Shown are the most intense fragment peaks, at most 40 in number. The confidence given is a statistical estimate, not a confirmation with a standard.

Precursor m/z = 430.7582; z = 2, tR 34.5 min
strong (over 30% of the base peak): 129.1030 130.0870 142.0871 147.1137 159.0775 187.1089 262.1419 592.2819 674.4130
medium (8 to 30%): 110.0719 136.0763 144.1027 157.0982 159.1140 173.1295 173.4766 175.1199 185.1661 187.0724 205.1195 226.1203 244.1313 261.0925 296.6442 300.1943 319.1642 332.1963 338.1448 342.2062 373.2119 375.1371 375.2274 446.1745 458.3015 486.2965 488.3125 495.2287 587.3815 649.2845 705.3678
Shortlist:
* K(+58.01)SVLLDK - more likely than not, 75%
* anything else - less likely, 25%
Matched peaks: 129.1030 = y1-H2O; 130.0870 = y1-NH3; 147.1137 = y1; 159.1140 = a1; 244.1313 = y2-H2O; 262.1419 = y2; 300.1943 = b5++; 342.2062 = int. LLD; 373.2119 = b3; 375.2274 = y3; 458.3015 = a4; 486.2965 = b4; 488.3125 = y4; 587.3815 = y5; 674.4130 = y6

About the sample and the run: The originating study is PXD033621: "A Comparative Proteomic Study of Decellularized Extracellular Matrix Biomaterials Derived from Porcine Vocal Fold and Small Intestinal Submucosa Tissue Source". Sample organism: Sus scrofa. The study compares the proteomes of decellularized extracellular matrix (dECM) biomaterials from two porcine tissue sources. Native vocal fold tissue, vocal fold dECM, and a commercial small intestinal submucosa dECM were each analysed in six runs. Conditions of this sample: material: small intestinal submucosa; treatment: decellularized (commercial). Digest: trypsin. Run on Orbitrap Fusion.